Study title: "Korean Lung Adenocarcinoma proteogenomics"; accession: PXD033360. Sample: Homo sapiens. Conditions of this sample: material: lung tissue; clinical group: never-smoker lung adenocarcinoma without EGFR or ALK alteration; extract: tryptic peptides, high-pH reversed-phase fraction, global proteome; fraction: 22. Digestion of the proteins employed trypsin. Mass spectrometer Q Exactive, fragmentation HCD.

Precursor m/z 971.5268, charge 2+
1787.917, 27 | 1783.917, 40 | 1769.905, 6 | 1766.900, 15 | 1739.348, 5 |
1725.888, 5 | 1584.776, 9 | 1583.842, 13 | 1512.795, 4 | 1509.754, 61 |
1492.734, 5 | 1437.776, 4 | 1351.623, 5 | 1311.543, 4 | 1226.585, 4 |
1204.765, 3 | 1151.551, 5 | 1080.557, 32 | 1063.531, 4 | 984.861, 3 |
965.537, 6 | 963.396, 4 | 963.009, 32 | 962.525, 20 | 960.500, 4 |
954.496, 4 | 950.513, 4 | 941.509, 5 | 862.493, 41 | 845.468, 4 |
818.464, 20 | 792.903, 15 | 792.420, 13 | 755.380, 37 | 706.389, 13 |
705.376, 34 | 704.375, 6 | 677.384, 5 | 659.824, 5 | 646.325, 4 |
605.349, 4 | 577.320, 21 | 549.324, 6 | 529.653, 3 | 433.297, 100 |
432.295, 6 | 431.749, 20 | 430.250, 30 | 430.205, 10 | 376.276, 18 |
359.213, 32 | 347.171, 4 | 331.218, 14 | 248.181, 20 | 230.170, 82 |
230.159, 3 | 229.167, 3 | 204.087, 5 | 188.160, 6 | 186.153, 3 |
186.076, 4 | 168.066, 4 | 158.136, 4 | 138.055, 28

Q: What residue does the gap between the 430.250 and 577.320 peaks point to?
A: The interval measures 147.070 and matches phenylalanine (F), residue mass 147.068.

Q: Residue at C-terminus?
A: Residue: lysine (K).

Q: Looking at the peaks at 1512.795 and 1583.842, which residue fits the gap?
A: Subtraction gives 71.047, which matches the residue mass of alanine (A) (71.037).

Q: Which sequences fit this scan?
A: {"[TMT6plex]-EAFQLFDRTGDGK[TMT6plex]": "very high, 99%"}

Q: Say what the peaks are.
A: 376.276 (y_1) | 433.297 (y_2) | 605.349 (y_4) | 706.389 (y_5) | 862.493 (y_6) | 431.749 (y_6(2+)) | 1512.795 (y_11) | 1583.842 (y_12) | 792.420 (y_12(2+)) | 359.213 (b_1) | 430.250 (b_2) | 577.320 (b_3) | 705.376 (b_4) | 818.464 (b_5) | 965.537 (b_6) | 1080.557 (b_7) | 1509.754 (b_11) | 755.380 (b_11(2+)) | 845.468 (y_6-17) | 960.500 (y_7-17) | 1063.531 (b_7-17) | 1492.734 (b_11-17) | 331.218 (a_1) | 549.324 (a_3) | 677.384 (a_4) | 962.525 (precursor-18(2+)) | 963.009 (precursor-17(2+)) | 347.171 (internal-AFQ) | 430.205 (internal-DRTG) | 230.170 (cleaved tag)